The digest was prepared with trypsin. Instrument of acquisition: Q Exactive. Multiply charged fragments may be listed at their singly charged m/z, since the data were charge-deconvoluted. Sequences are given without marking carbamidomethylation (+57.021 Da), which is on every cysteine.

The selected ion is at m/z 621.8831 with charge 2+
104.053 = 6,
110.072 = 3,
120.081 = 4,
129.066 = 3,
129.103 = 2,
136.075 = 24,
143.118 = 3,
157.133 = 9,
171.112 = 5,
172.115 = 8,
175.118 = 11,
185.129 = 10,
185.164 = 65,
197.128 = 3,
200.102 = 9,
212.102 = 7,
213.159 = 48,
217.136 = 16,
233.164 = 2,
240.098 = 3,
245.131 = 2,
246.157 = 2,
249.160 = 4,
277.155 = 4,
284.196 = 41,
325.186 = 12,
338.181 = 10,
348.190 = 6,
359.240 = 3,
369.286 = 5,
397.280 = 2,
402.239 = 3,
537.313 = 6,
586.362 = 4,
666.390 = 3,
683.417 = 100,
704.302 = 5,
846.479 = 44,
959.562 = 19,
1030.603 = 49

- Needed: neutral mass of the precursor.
  (m/z − 1.00728) × 2 = 1241.752 Da.

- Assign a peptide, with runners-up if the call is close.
  LVALYPNLIAR - very strong, 99%

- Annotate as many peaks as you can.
  175.118: y1
246.157: y2
359.240: y3
586.362: y5
683.417: y6
846.479: y7
959.562: y8
1030.603: y9
213.159: b2
284.196: b3
397.280: b4
666.390: y6-NH3
185.164: a2
369.286: a4
143.118: int(VA-CO)
157.133: int(AL-CO)
171.112: int(VA)
185.129: int(AL)
212.102: int(PN)
249.160: int(LY-CO)
277.155: int(LY)
325.186: int(PNL)
348.190: int(ALY)
136.075: immonium Y